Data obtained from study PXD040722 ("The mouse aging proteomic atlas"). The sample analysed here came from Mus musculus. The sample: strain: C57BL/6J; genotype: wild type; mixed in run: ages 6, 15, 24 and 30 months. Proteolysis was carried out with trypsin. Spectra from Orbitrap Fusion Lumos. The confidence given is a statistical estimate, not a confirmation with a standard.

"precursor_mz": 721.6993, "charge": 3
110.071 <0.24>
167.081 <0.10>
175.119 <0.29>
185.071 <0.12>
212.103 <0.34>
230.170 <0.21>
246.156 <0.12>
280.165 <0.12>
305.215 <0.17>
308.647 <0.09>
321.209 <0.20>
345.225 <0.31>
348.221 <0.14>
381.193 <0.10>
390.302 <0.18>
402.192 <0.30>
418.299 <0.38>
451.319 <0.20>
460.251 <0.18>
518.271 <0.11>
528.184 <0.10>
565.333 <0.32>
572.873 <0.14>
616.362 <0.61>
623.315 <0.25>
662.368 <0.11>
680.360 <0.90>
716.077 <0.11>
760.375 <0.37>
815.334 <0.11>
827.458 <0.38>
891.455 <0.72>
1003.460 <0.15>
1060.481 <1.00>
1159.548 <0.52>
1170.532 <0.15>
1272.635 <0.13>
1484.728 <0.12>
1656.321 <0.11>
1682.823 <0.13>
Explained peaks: 110.071 is H immonium, 175.119 is y1, 212.103 is internal-PN, 246.156 is y2, 305.215 is tag ion, 345.225 is y3, 390.302 is a1, 418.299 is b1, 460.251 is y4, 565.333 is b2, 616.362 is b3-CH4SO, 623.315 is y5, 680.360 is b3, 760.375 is y6, 827.458 is b5-CH4SO, 891.455 is b5, 1003.460 is y8, 1060.481 is y9, 1159.548 is y10, 1272.635 is y11
Ranked matches: {"(+304.21)-IM(+15.99)DPNIVGNEHYDVAR": 0.99}
Modifications: a TMTpro tag on the N-terminus and oxidation on M2
Precursor error: +0.5 ppm
Cleavages seen: 13 of 15
Source protein: ATP synthase F(1) complex catalytic subunit beta, mitochondrial (Atp5f1b, P56480)
Position in protein: 407-422
Order taken from the database: P4-N5, N9-E10